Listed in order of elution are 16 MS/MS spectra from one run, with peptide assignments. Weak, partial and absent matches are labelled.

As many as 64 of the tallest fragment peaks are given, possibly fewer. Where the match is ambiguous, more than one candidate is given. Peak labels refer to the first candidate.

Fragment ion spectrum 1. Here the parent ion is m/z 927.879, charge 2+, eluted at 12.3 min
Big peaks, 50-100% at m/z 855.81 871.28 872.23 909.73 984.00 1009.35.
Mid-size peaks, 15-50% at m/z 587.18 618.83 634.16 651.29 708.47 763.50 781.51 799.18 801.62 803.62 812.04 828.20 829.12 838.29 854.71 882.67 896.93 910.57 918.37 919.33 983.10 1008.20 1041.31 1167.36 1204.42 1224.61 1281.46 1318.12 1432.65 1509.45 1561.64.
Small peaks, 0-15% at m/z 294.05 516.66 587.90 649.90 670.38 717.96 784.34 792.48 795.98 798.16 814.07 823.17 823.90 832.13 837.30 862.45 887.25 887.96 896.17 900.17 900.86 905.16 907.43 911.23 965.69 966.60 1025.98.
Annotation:
294.05 → y2 +FK
1009.35 → y8
1167.36 → y10 +GT
1224.61 → y11 +G
1281.46 → y12 +G
1509.45 → y13 +C(+125.05)
812.04 → y14 2+ +N
855.81 → y15 2+ +S
983.10 → b10
1432.65 → b14
1561.64 → b15 +E
634.16 → y5-H2O
798.16 → y6-NH3
828.20 → b9-H2O
829.12 → b9-NH3
918.37 → p-H2O 2+
Suggested sequence: GSSNC(+125.05)GGGTHGYN(+0.98)NEFK
Confidence: 50%
Competing matches: GSSNC(+125.05)GGGTHGYNN(+0.98)EFK [40%]

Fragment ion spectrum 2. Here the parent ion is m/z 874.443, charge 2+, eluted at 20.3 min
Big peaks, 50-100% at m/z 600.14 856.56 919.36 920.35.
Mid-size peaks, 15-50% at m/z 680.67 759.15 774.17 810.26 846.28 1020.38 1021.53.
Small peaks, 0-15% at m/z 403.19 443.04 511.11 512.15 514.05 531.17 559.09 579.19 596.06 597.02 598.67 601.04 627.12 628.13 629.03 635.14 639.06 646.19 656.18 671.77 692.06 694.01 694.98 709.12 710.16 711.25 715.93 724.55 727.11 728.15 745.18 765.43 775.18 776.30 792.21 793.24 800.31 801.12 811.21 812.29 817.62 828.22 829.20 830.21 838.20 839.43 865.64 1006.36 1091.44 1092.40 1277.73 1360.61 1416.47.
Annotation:
403.19 → y4
531.17 → y5 +Q
919.36 → y8 +PQY
1020.38 → y9 +T
1091.44 → y10 +A
724.55 → y14 2+
774.17 → y15 2+ +V
656.18 → b7
727.11 → b8 +A
828.22 → b9 +T
511.11 → b6-NH3
709.12 → b8-H2O
710.16 → b8-NH3
810.26 → b9-H2O
443.04 → a5
800.31 → a9
711.25 → b8-NH3 13C
Suggested sequence: ISVGNGQATPQYQAGQK picked at isotope +1
Confidence: 98%

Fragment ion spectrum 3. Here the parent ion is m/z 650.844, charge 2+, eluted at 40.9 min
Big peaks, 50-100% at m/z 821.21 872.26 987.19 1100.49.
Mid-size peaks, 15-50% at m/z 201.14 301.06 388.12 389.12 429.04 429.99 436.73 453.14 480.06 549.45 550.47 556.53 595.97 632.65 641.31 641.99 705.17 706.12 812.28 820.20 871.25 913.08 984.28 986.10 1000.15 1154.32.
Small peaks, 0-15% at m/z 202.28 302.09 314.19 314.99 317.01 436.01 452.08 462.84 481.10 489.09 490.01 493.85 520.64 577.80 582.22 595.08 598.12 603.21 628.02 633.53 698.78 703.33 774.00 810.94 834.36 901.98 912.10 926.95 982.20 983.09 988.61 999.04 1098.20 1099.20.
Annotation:
301.06 → y3 +PGK
388.12 → y4 +S
489.09 → y5 +T
703.33 → y7 +TL
871.25 → y9 +PA
436.01 → y9 2+
493.85 → y10 2+ +D
550.47 → y11 2+ +I
201.14 → b2 +AE
314.19 → b3 +I
429.04 → b4 +D
641.31 → p-H2O 2+
Suggested sequence: AEIDPATLTSPGK picked at isotope +1
Confidence: 99%

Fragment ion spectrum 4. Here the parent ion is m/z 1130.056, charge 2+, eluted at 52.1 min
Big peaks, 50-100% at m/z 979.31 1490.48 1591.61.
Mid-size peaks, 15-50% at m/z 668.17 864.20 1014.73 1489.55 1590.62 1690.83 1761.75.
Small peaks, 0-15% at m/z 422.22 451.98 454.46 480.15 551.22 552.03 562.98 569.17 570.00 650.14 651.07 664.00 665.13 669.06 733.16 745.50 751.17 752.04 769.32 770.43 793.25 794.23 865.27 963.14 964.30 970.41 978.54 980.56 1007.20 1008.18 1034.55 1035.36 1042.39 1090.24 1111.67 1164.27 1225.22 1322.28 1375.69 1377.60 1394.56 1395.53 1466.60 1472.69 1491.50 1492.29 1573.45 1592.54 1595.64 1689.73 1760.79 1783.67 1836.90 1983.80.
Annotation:
793.25 → y7
864.20 → y8 +A
1034.55 → y10 +AV
1489.55 → y14
1590.62 → y15 +T
1689.73 → y16 +V
1760.79 → y17 +A
979.31 → y19 2+ +PV
1014.73 → y20 2+ +A
569.17 → b6
668.17 → b7 +V
769.32 → b8 +T
1394.56 → b14
1472.69 → y14-NH3
480.15 → b5-H2O
551.22 → b6-H2O
650.14 → b7-H2O
751.17 → b8-H2O
1377.60 → b14-NH3
1836.90 → b19-NH3
669.06 → b7 13C
752.04 → b8-H2O 13C
794.23 → y7 13C
865.27 → y8 13C
Suggested sequence: ETAPVAVTPQTEAVAETSAEEK picked at isotope +1
Confidence: 65%
Competing matches: ETAPVAVTPQ(+0.98)TEAVAETSAEEK [30%]

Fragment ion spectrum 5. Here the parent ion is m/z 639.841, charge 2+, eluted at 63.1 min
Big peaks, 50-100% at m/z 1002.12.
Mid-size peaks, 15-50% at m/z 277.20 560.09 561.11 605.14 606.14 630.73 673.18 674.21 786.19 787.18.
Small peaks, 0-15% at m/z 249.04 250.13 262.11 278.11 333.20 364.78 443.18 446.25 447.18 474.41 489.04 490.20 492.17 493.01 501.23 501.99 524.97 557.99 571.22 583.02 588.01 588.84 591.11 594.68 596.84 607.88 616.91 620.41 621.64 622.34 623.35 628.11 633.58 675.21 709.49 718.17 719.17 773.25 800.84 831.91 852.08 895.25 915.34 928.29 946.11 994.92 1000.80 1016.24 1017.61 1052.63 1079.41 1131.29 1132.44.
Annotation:
262.11 → y2 +DK
333.20 → y3 +A
446.25 → y4 +L
560.09 → y5 +N
673.18 → y6 +L
786.19 → y7 +I
501.23 → y9 2+ +SQ
277.20 → b2 +FE
492.17 → b4 +SQ
605.14 → b5 +I
718.17 → b6 +L
928.29 → b8-NH3
249.04 → a2
630.73 → p-H2O 2+
Suggested sequence: FESQILNLADK picked at isotope +1
Confidence: 65%
Competing matches: FESQILN(+0.98)LADK [35%]

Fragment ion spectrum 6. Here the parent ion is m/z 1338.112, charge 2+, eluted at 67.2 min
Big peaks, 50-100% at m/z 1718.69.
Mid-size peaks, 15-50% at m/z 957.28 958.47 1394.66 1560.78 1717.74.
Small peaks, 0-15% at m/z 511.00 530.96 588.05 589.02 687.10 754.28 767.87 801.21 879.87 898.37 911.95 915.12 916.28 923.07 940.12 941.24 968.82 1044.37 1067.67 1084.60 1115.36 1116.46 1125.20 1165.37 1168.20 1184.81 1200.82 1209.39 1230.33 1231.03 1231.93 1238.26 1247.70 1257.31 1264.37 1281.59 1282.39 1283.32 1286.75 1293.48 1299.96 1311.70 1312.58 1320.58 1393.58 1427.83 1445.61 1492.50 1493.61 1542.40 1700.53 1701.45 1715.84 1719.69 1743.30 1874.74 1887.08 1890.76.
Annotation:
588.05 → y6
687.10 → y7 +V
801.21 → y8 +N
915.12 → y9 +N
1044.37 → y10 +E
1115.36 → y11 +A
1230.33 → y12 +D
1393.58 → y13 +Y
1492.50 → y14 +V
1717.74 → y16 +PQ
1209.39 → y23 2+
958.47 → b9
1282.39 → b12 +PQV
1445.61 → b13 +Y
1560.78 → b14 +D
1874.74 → b17 +AEN
898.37 → y9-NH3
940.12 → b9-H2O
1165.37 → b11-H2O
1264.37 → b12-H2O
1542.40 → b14-H2O
589.02 → y6 13C
916.28 → y9 13C
1283.32 → b12 13C
Suggested sequence: WAGLNEN(+0.98)GDPQVYDAENNVTSGPAR
Confidence: 45%
Competing matches: WAGLNENGDPQVYDAENNVTSGPAR picked at isotope +1 [30%]; WAGLN(+0.98)ENGDPQVYDAENNVTSGPAR [5%]; WAGLNENGDPQ(+0.98)VYDAENNVTSGPAR [5%]

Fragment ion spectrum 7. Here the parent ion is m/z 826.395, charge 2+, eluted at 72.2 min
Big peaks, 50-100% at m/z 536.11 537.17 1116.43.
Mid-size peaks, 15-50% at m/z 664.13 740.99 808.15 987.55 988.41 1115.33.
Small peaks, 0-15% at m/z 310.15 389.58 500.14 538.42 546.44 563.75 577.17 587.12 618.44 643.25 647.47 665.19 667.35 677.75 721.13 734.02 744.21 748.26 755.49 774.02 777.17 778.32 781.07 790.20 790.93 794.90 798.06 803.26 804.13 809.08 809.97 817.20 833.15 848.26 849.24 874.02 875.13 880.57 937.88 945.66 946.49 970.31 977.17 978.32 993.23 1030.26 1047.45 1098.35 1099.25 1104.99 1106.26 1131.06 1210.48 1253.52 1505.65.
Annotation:
310.15 → y2 +YK
536.11 → y4 +PE
778.32 → y6 +LQ(+0.98)
849.24 → y7 +A
978.32 → y8 +E
1253.52 → y10 +FQ
790.93 → y12 2+ +VC(+125.05)
803.26 → b6
874.02 → b7 +A
987.55 → b8 +L
1116.43 → b9 +Q(+0.98)
1505.65 → b12 +PEY
970.31 → b8-NH3
1098.35 → b9-H2O
817.20 → p-H2O 2+
804.13 → b6 13C
875.13 → b7 13C
988.41 → b8 13C
1099.25 → b9-H2O 13C
Suggested sequence: AVC(+125.05)FQEALQ(+0.98)PEYK
Confidence: 50%
Competing matches: AVC(+125.05)FQEALQPEYK picked at isotope +1 [30%]; AVC(+125.05)FQ(+0.98)EALQPEYK [5%]

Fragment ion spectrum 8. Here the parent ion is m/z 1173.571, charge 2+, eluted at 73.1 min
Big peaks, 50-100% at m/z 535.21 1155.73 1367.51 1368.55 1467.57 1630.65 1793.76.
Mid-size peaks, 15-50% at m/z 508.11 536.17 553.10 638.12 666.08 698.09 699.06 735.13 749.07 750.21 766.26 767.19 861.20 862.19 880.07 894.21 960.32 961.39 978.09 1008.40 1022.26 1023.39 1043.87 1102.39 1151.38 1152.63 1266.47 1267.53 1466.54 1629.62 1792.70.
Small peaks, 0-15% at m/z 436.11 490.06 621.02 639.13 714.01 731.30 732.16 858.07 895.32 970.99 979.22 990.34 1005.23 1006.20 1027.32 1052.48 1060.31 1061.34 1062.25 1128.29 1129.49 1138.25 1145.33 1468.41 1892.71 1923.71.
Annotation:
638.12 → y5
766.26 → y6 +Q
894.21 → y7 +Q
1022.26 → y8 +Q
1151.38 → y9 +E
1266.47 → y10 +D
1367.51 → y11 +T
1466.54 → y12 +V
1629.62 → y13 +Y
1792.70 → y14 +Y
553.10 → b5
436.11 → b4-H2O
535.21 → b5-H2O
861.20 → b7-H2O
960.32 → b8-H2O
961.39 → b8-NH3
1061.34 → b9-H2O
895.32 → y7 13C
Suggested sequence: EPLNVYYVTDEQQQSQYIK picked at isotope +1
Confidence: 30%
Competing matches: EPLNVYYVTDEQQ(+0.98)QSQYIK [25%]; EPLNVYYVTDEQQQ(+0.98)SQYIK [20%]; EPLNVYYVTDEQ(+0.98)QQSQYIK [10%]

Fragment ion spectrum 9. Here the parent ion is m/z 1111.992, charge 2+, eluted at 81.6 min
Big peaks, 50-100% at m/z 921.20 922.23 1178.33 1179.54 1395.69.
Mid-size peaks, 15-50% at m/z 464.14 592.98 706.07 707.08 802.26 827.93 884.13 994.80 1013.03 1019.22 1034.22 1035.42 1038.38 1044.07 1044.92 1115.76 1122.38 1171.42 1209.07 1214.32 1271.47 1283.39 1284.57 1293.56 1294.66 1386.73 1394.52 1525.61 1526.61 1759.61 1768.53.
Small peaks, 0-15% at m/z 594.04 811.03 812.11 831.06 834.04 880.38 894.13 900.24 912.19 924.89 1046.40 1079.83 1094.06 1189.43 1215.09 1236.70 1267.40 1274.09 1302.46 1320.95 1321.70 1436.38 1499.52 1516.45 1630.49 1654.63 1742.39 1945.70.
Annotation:
464.14 → y4
592.98 → y5 +E
706.07 → y6 +L
1035.42 → y9 +ISQ(+0.98)
1122.38 → y10 +S
1179.54 → y11 +G
1294.66 → y12 +D
1395.69 → y13 +T
1526.61 → y14 +M
1654.63 → y15 +Q
827.93 → y15 2+
1768.53 → y16 +N
994.80 → y18 2+ +GY
1038.38 → y19 2+ +S
1630.49 → b15
1759.61 → b16 +E
1945.70 → b18 +GE
912.19 → b8-NH3
1171.42 → b11-NH3
1283.39 → b12-H2O
1284.57 → b12-NH3
1499.52 → b14-H2O
594.04 → y5 13C
Suggested sequence: FSGYNQMTDGSISQ(+0.98)LEGEMK
Confidence: 35%
Competing matches: FSGYNQ(+0.98)MTDGSISQLEGEMK [30%]; FSGYN(+0.98)QMTDGSISQLEGEMK [20%]

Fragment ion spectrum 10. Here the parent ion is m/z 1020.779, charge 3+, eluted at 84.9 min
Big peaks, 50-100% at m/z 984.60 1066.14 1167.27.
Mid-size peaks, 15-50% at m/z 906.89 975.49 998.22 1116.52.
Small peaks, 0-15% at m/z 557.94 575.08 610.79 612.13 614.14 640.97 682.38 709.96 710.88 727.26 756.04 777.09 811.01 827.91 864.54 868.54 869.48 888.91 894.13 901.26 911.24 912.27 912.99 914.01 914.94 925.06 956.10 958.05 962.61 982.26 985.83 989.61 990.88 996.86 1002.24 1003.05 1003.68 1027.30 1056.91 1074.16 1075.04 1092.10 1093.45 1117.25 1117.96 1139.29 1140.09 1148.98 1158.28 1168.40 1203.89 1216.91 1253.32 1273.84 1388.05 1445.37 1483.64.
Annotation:
640.97 → y5
868.54 → y15 2+
912.27 → y16 2+ +S
956.10 → y17 2+ +S
984.60 → y18 2+ +G
1066.14 → y19 2+ +Y
1116.52 → y20 2+ +T
1167.27 → y21 2+ +T
1216.91 → y22 2+ +V
727.26 → b6
1092.10 → b9 +TTY
709.96 → b6-NH3
1074.16 → b9-H2O
975.49 → y18-H2O 2+ or y18-NH3 2+
710.88 → b6-NH3 13C
Suggested sequence: GLDC(+125.05)NVTTYGSSPDYDYSAANVLHDEK picked at isotope +1
Confidence: 98%

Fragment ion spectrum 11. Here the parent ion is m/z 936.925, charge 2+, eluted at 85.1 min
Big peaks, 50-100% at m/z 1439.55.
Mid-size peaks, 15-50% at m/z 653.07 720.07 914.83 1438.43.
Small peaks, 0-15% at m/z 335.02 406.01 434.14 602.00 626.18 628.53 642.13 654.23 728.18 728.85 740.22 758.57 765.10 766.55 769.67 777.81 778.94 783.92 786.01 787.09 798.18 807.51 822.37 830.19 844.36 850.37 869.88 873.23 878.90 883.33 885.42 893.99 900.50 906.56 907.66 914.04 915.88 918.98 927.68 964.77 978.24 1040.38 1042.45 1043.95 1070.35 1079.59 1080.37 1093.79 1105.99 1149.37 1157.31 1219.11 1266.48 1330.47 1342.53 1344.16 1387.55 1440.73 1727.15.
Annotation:
653.07 → y4
1438.43 → y12
720.07 → y12 2+
798.18 → y14 2+ +GV
335.02 → b3 +NYG
434.14 → b4 +V
1219.11 → b12
406.01 → a4
765.10 → a7
654.23 → y4 13C
Suggested sequence: NYGVPFDNGAAISC(+125.05)YR picked at isotope +1
Confidence: 95%

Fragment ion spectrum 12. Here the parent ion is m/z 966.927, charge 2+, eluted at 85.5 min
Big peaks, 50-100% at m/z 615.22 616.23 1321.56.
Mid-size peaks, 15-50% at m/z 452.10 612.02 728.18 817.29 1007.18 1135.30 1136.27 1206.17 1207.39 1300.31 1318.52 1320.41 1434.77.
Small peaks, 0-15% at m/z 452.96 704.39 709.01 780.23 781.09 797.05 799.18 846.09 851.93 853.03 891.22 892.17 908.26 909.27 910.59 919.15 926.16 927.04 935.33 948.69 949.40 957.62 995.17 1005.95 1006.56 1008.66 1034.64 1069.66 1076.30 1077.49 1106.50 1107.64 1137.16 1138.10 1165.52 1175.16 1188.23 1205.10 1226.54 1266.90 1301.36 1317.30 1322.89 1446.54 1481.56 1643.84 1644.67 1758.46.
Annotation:
452.10 → y3 +YNR
615.22 → y4 +Y
728.18 → y5 +I
891.22 → y6 +Y
1006.56 → y7 +D
1135.30 → y8 +E
1206.17 → y9 +A
1321.56 → y10 +N(+0.98)
799.18 → y12 2+ +YL
612.02 → b5
1205.10 → b10
1318.52 → b11 +I
1481.56 → b12 +Y
1644.67 → b13 +Y
1758.46 → b14 +N
780.23 → b7-H2O
909.27 → b8-H2O
1188.23 → b10-NH3
1300.31 → b11-H2O
709.01 → b6-H2O or y11-H2O 2+
957.62 → p-H2O 2+
452.96 → y3 13C
616.23 → y4 13C
Suggested sequence: GYDYLN(+0.98)AEDYIYYNR
Confidence: 60%
Competing matches: GYDYLNAEDYIYYNR picked at isotope +1 [30%]

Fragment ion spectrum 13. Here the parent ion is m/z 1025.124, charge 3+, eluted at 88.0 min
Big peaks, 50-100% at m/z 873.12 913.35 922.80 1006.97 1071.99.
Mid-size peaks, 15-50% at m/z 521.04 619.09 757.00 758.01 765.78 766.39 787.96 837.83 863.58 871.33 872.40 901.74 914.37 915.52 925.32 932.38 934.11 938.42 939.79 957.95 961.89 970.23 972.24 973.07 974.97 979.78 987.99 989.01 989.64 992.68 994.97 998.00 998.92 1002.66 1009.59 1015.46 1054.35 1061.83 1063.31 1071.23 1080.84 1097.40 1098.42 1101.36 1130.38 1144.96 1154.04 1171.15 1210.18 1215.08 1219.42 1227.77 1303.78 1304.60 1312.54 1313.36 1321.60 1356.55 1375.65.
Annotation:
619.09 → y7
766.39 → y8 +F
913.35 → y9 +F
1097.40 → y11 +AI
787.96 → b14 2+
1080.84 → b20 2+
1154.04 → b21 2+ +F
1227.77 → b22 2+ +F
1144.96 → b21-H2O 2+
1375.65 → b26-H2O 2+
1312.54 → y13 or b24 2+
914.37 → y9 13C
Suggested sequence: GIASM(+15.99)HC(+125.05)SANTDMNGENTAIFFGLSGTGK picked at isotope +1
Confidence: 55%
Competing matches: GIASMHC(+125.05)SANTDM(+15.99)NGENTAIFFGLSGTGK picked at isotope +1 [15%]; GIASMHC(+125.05)SAN(+0.98)TDM(+15.99)NGENTAIFFGLSGTGK [5%]

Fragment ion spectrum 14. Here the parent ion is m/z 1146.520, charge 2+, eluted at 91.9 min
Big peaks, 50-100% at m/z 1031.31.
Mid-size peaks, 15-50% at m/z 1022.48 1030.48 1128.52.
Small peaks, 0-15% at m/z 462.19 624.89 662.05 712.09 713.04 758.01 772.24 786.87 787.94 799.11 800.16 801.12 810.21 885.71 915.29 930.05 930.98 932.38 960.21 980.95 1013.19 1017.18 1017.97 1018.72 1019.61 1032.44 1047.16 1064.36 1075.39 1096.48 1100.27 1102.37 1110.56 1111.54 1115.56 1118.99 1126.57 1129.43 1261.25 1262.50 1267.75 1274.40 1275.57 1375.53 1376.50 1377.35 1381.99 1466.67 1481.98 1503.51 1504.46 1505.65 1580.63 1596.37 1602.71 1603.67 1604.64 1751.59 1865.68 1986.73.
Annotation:
462.19 → y4
712.09 → y6 +SY
799.11 → y7 +S
1017.18 → y9 +SM
1375.53 → y12 +DNE
1503.51 → y13 +Q
1602.71 → y14 +V
932.38 → y16 2+ +NF
915.29 → b8
1128.52 → y10-H2O
1013.19 → b9-NH3
1030.48 → b9 or y18 2+
713.04 → y6 13C
1129.43 → y10-H2O 13C
Suggested sequence: VMPVNFVQDNESMSSYGVMR picked at isotope +2
Confidence: 70%
Competing matches: VMPVNFVQDN(+0.98)ESMSSYGVMR picked at isotope +1 [30%]

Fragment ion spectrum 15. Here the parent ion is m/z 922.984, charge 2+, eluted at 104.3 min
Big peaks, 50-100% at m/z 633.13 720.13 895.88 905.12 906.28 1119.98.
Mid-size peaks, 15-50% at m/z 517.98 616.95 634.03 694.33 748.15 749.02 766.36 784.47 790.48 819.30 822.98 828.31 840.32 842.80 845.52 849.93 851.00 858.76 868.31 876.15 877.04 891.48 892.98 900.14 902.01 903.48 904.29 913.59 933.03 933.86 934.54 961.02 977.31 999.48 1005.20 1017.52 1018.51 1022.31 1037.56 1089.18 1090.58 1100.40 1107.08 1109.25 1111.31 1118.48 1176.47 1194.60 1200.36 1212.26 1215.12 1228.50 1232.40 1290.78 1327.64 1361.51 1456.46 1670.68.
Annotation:
517.98 → y4
748.15 → y6 +MV
877.04 → y7 +Q(+0.98)
1005.20 → y9 +AG
1232.40 → y11 +LN
1361.51 → y12 +E
840.32 → b8
1228.50 → b12
1327.64 → b13 +V
1456.46 → b14 +E
1670.68 → b16 +DV
616.95 → y5 or y11 2+
913.59 → p-H2O 2+
Suggested sequence: GILTVELNAGQ(+0.98)MVEDVR
Confidence: 50%

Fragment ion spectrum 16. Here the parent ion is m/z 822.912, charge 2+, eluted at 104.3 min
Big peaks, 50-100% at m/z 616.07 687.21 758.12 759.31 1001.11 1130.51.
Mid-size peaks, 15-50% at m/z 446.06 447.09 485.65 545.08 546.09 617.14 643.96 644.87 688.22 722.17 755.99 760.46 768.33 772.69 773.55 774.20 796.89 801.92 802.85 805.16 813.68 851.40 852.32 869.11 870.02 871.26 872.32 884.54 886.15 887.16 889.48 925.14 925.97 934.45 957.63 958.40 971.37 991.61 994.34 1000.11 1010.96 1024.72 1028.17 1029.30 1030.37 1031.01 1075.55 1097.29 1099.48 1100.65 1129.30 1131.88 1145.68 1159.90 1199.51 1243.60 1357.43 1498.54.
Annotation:
446.06 → y4
545.08 → y5 +V
616.07 → y6 +A
687.21 → y7 +A
758.12 → y8 +A
871.26 → y9 +I
1129.30 → y11 +EE
1357.43 → y13 +DL
643.96 → b6
886.15 → b8 +EI
1028.17 → b10 +AA
755.99 → b7-NH3
869.11 → b8-NH3
546.09 → y5 13C
617.14 → y6 13C
688.22 → y7 13C
Suggested sequence: DGNDLEEIAAAVEVAK picked at isotope +1
Confidence: 80%
Competing matches: DGN(+0.98)DLEEIAAAVEVAK [15%]

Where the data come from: Protein digestion was performed with trypsin. How were the spectra acquired? On Orbitrap Fusion Lumos, using CID. Low-resolution MS/MS; allow 0.5 m/z on fragment masses.